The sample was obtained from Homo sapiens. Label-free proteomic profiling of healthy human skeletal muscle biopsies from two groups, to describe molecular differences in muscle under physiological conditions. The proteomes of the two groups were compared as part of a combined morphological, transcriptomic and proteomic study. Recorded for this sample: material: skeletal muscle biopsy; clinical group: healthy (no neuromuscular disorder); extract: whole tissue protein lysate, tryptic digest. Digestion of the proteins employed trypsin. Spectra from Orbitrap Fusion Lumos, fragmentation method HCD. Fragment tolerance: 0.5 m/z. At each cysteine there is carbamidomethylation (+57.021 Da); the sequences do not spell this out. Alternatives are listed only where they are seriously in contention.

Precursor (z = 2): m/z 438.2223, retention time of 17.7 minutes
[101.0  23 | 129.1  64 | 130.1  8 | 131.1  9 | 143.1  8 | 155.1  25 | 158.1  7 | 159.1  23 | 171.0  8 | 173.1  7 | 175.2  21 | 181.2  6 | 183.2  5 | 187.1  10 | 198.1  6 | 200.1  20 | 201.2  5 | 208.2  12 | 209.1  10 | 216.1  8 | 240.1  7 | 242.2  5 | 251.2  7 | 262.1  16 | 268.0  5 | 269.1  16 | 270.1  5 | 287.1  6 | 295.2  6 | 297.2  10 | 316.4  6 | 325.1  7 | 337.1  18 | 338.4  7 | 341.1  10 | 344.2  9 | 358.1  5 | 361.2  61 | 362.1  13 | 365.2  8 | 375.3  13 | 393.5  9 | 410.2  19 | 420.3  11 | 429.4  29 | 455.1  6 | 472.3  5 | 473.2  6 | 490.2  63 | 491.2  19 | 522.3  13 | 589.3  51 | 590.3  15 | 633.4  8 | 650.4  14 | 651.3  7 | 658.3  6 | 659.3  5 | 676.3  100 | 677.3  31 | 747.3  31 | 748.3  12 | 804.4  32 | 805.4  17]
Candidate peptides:
1. AGASVEWR (0.99)
Formula: C38H58N12O12
Calculated monoisotopic mass: 874.4297 Da
Precursor mass error: +0.4 ppm
Backbone bonds with an ion: 7 of 7
Source protein: Obscurin (OBSCN, Q5VST9)
Protein positions: 4005-4012
Precursor neutral mass: 874.430 Da
Identified fragments:
y_5 676.3
b_2 129.1
y_3 490.2
y_2 361.2
y_4 589.3
y_7 804.4
y_5+i 677.3
y_6 747.3
p-H2O^2 429.4
a_2 101.0
imm. W 159.1
y_1 175.2
b_3 200.1
y_3+i 491.2
y_7+i 805.4
b_4-H2O 269.1
y_4+i 590.3
y_2+i 362.1
y_6+i 748.3
y_2-NH3 344.2
y_1-NH3 158.1
y_4^2 295.2
y_5-H2O 658.3
b_4 287.1
y_3-NH3 473.2
y_3-H2O 472.3